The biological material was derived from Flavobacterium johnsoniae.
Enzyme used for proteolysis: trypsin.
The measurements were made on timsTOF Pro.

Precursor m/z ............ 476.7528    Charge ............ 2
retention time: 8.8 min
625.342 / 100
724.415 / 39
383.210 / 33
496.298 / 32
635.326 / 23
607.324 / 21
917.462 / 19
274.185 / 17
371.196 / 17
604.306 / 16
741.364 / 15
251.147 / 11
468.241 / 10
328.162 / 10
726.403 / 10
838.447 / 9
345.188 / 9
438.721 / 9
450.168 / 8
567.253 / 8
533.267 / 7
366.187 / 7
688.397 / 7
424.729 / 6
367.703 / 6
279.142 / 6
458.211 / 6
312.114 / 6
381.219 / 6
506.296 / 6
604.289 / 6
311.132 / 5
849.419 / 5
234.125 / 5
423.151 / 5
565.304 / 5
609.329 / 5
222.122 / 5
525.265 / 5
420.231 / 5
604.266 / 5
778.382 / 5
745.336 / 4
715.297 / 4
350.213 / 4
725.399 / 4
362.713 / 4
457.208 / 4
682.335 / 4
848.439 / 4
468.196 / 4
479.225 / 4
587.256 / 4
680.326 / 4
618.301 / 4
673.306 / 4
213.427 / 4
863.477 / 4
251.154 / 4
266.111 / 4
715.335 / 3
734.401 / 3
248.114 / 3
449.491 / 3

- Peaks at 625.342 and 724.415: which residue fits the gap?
  The step is 99.073; valine (V) has residue mass 99.068 and matches it.

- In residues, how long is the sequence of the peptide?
  Number of residues: 8.

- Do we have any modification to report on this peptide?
  Nope.

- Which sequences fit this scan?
  NNVEIHAR
Reliability: secure

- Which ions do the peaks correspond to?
  625.342 y5+, 724.415 y6+, 383.210 y3+, 496.298 y4+, 607.324 y5-H2O+, 468.241 p-NH3++, 328.162 b3+, 838.447 y7+, 366.187 y3-NH3+, 311.132 b3-NH3+, 778.382 b7+, 362.713 y6++, 457.208 b4+

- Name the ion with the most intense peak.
  At m/z 625.342: y5+, corresponding to the last 5 residues (EIHAR), charge 1+.